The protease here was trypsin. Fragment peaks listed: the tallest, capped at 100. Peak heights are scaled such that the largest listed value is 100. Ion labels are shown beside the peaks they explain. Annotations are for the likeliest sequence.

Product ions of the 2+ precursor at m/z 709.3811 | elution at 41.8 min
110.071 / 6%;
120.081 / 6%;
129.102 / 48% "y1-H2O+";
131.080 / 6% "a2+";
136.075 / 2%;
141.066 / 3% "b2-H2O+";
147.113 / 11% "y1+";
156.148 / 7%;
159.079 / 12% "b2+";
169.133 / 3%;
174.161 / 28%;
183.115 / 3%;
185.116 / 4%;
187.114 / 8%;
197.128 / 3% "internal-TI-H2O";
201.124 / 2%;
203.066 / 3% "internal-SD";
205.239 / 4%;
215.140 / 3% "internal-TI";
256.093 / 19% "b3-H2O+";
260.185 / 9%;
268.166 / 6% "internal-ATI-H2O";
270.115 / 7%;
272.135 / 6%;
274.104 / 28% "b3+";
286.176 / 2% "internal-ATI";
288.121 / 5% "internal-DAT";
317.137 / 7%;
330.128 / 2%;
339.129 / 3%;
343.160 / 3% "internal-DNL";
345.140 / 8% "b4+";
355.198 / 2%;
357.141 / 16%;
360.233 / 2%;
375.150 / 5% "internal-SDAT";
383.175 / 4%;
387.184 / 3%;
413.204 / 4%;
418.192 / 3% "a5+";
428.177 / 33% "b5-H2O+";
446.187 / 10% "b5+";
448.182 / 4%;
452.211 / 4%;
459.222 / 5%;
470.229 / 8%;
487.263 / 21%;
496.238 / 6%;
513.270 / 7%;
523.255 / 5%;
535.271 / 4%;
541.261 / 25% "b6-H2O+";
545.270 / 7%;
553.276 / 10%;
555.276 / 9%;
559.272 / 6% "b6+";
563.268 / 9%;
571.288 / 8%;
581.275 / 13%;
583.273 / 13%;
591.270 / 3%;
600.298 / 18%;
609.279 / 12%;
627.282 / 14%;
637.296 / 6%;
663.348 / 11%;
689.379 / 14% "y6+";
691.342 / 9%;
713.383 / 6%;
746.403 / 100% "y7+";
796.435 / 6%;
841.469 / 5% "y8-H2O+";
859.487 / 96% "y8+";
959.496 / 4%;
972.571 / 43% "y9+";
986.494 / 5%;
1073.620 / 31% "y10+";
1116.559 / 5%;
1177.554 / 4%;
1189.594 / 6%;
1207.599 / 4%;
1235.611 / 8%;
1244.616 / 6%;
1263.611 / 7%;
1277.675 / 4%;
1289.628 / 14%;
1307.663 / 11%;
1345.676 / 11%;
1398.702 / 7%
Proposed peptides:
#1 ASDATILGSDNLLK | confident, 99%
Mods: none | Elemental formula: C60H104N16O23 | Calculated mass: 1416.7460 Da | Precursor mass error: +1.1 ppm | Observed mass: 1416.748 Da | Residues the ladder does not order: A1-S2, S9-L13